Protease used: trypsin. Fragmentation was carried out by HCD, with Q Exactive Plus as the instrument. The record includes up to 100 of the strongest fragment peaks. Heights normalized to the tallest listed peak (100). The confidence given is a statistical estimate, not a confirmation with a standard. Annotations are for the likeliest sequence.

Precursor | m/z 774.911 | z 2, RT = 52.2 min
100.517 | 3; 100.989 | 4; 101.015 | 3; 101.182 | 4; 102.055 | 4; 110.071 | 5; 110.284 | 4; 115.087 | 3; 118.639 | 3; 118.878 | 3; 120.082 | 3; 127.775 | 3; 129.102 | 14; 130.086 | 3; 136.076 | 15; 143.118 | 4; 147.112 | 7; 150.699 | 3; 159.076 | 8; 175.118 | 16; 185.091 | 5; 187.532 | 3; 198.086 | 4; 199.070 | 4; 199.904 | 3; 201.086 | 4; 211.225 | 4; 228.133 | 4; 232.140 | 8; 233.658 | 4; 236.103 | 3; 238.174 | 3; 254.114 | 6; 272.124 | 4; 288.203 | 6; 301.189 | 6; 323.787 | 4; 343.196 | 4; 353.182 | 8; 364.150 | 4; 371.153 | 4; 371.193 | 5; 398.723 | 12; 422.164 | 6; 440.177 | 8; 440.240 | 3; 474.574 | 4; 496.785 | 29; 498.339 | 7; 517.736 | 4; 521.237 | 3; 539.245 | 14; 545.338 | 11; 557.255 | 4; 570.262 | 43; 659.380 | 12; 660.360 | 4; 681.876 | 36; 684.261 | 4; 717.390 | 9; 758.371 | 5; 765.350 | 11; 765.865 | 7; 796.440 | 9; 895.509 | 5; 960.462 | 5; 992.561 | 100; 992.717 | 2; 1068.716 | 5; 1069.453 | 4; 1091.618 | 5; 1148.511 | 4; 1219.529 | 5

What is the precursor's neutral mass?
1547.807 Da, i.e. (m/z − 1.00728) × 2.

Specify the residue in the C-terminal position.
Arginine (R)

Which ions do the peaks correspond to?
y1 at 175.12; y2 at 232.14; y5 at 545.34; y7 at 659.38; y8 at 796.44; y8++ at 398.72; y9 at 895.51; y10 at 992.56; y10++ at 496.79; y14++ at 681.88; y15++ at 717.39; b4 at 371.15; b6 at 557.26; b5-H2O at 440.18; b6-H2O at 539.25; a2 at 159.08; internal PS at 185.09; internal PSS-H2O at 254.11; internal PSS at 272.12; internal PSSV at 371.19; imm. H at 110.07

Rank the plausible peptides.
1. DAPSSVPVHGGVTIGR (confidence 99%)

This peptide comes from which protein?
Uncharacterized protein (AXG93_3546s1020, A0A176WR86), residues 502 to 517 (not unique: other genes encoding it, 1).

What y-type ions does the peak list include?
y1, y2, y5, y7, y8, y9, y10, y14 and y15.

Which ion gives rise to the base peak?
It is y10 at m/z 992.561: the last 10 residues (PVHGGVTIGR), charge 1+.

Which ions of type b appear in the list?
b4 and b6.